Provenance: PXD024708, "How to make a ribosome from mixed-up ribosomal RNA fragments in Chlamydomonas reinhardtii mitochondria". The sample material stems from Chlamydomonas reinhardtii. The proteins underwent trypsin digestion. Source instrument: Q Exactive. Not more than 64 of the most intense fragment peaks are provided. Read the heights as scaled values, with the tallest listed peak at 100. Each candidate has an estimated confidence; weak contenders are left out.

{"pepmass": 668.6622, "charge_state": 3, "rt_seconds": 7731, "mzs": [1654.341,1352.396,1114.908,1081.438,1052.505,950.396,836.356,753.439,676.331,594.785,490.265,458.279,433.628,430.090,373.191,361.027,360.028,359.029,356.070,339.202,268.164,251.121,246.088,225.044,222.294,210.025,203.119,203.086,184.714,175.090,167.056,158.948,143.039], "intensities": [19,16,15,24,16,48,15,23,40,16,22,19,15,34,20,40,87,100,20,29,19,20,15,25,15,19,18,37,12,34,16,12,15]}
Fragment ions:
490.265: y5
676.331: y7
836.356: y8
950.396: y9
1081.438: y10
203.086: b2
373.191: b4
753.439: b8
175.090: a2
339.202: internal PVAA
Candidate: MALGLPVAAVMNC(+57.02)ADNTGAK
Confidence: 0.90
Mods: carbamidomethylation on C13; Mass error: +0.5 ppm; Intensity explained: 33%; Bonds covered: 8 of 19; Protein match: Uncharacterized protein (CHLRE_04g211800v5, A8J9W0); Protein's organism: Chlamydomonas reinhardtii; Measured neutral mass: 2002.965 Da; Order taken from the database: M1-A2, L3-G4, L5-A8, A9-V10, A14-D15, N16-K20